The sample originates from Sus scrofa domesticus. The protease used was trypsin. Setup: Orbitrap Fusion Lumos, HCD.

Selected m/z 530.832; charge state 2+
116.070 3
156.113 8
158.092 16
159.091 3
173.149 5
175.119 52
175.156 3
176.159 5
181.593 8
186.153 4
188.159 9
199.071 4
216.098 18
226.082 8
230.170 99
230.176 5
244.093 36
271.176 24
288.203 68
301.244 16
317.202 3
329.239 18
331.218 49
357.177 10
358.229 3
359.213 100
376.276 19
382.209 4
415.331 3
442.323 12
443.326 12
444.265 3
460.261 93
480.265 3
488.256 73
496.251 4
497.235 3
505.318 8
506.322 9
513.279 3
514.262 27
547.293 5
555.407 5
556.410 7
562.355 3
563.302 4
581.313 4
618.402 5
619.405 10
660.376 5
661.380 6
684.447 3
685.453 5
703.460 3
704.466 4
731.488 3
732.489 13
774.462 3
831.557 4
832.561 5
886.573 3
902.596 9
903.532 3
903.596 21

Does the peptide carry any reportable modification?
Yes, this peptide has a TMT 6/10/11-plex tag on the N-terminus.

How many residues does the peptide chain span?
The peptide has 7 residues.

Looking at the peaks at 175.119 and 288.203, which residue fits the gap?
The peaks are 113.084 apart, matching leucine or isoleucine (L/I) with residue mass 113.084.

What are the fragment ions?
175.119 -> y1, 288.203 -> y2, 359.213 -> b1, 460.261 -> b2, 547.293 -> b3, 660.376 -> b4, 158.092 -> y1-NH3, 271.176 -> y2-NH3, 331.218 -> a1, 230.170 -> tag ion

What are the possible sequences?
[TMT6plex]-ETSLLLR, probability 0.90

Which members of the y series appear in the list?
y1 and y2.

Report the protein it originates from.
Ras association (RalGDS/AF-6) and pleckstrin homology domains 1 (A0A8D1RL14), residues 294 to 300; it is shared, with other genes numbering 16.

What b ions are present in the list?
b1, b2, b3 and b4.

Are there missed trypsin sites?
Zero missed sites.